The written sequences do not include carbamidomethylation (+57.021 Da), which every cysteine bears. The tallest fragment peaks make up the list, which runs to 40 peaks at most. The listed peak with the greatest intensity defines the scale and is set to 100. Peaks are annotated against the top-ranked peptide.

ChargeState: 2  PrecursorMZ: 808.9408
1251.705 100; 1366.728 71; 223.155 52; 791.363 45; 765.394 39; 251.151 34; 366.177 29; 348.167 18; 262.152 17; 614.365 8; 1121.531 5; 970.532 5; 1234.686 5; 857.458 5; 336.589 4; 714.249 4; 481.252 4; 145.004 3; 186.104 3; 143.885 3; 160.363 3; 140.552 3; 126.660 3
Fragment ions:
y_5	614.365
y_7 +QD	857.458
y_8 +L	970.532
y_11 +PAI	1251.705
y_12 +D	1366.728
b_2 +HI	251.151
b_3 +D	366.177
y_11-NH3	1234.686
b_3-H2O	348.167
a_2	223.155
Sequence: HIDPAILQDRPDVK (90%)
Mods: none; Monoisotopic mass: 1615.8682 Da; Mass error: -0.7 ppm; Intensity explained: 71%; Cleavages seen: 5 of 13; From protein: Laccase-5 (LOC113491714, A0A7E5V8N8); Residues whose order the peaks leave open: H1-I2, P4-I6, Q8-D9, R10-K14

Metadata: Species listed for the study: Spodoptera frugiperda and Trichoplusia ni. Sample details: strain: High Five; material: cells; extract: tryptic peptides, high pH reversed-phase prefractionated; method: MaxQuant Andromeda peak list, HCD FTMS. Digest: trypsin. Peaks come from MaxQuant's processed lists, in which most multiply charged fragments are given as 1+.